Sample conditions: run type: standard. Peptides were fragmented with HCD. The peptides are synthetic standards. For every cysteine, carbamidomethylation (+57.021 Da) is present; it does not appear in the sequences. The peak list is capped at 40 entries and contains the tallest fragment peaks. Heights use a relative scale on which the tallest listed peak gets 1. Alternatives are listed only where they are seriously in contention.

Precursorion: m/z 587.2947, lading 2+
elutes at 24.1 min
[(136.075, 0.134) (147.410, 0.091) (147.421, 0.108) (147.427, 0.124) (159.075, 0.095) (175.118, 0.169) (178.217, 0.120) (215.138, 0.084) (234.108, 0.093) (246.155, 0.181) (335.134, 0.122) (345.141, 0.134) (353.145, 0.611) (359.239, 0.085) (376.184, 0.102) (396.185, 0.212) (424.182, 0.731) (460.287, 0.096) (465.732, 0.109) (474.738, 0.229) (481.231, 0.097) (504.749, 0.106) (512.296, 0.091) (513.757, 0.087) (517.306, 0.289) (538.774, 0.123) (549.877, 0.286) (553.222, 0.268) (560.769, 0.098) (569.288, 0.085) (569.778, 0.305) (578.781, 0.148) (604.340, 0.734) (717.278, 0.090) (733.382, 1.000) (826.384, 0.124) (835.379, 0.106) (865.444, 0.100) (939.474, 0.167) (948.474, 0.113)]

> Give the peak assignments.
y1 +R (175.118), y2 +A (246.155), y3 +L (359.239), y4 +T (460.287), y5 +G (517.306), y6 +S (604.340), y7 +E (733.382), y10 +SGA (948.474), y10++ (474.738), y10-H2O++ (465.732), b4-NH3 (353.145), b5-NH3 (424.182), b6-NH3 (553.222), prec-NH3++ (578.781), int(GT) (159.075), int(TL) (215.138), int(SGAE) (345.141)

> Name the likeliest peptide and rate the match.
QPSGAESGTLAR (firm, 99%)

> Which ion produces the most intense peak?
m/z: 733.382 | Ion: y7 | Description: the last 7 residues (ESGTLAR), charge 1+

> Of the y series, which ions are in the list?
y1, y2, y3, y4, y5, y6, y7 and y10.